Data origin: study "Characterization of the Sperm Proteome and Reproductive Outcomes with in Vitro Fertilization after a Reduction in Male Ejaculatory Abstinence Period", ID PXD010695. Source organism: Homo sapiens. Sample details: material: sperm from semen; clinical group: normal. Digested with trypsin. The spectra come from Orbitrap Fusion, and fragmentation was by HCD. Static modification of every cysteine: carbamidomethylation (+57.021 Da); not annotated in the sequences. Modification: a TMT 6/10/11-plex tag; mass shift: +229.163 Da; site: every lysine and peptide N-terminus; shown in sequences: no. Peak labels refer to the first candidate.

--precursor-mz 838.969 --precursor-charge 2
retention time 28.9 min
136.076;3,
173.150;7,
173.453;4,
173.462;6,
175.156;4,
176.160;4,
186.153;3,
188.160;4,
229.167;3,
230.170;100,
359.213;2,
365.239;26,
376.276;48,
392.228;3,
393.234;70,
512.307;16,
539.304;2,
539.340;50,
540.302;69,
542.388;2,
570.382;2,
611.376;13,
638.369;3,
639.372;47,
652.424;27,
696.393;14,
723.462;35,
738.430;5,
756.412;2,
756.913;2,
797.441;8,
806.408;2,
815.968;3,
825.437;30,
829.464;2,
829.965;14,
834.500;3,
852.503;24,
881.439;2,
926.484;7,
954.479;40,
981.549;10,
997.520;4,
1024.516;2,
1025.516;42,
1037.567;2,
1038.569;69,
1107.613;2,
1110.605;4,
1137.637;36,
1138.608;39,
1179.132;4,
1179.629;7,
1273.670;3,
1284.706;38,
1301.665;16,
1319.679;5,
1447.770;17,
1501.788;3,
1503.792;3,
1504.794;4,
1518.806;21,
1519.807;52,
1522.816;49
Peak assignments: 136.076 = imm. Y, 230.170 = whole tag, 365.239 = a1+, 376.276 = y1+, 393.234 = b1+, 512.307 = a2+, 539.340 = y2+, 540.302 = b2+, 611.376 = a3+, 639.372 = b3+, 652.424 = y3+, 696.393 = b4+, 723.462 = y4+, 797.441 = a5+, 825.437 = b5+, 829.965 = parent-H2O++, 834.500 = y5-H2O+, 852.503 = y5+, 926.484 = a6+, 954.479 = b6+, 981.549 = y6+, 997.520 = a7+, 1025.516 = b7+, 1038.569 = y7+, 1110.605 = a8+, 1137.637 = y8+, 1138.608 = b8+, 1273.670 = a9+, 1284.706 = y9+, 1301.665 = b9+
Peptide call: YFVGEEALYK
ID confidence: secure, 99%
Share of listed intensity explained: 79%; Bond coverage: 9 of 9; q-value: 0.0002; Protein match: Actin-related protein T2 (ACTRT2, Q8TDY3); Organism: Homo sapiens; Order not shown by the fragments: none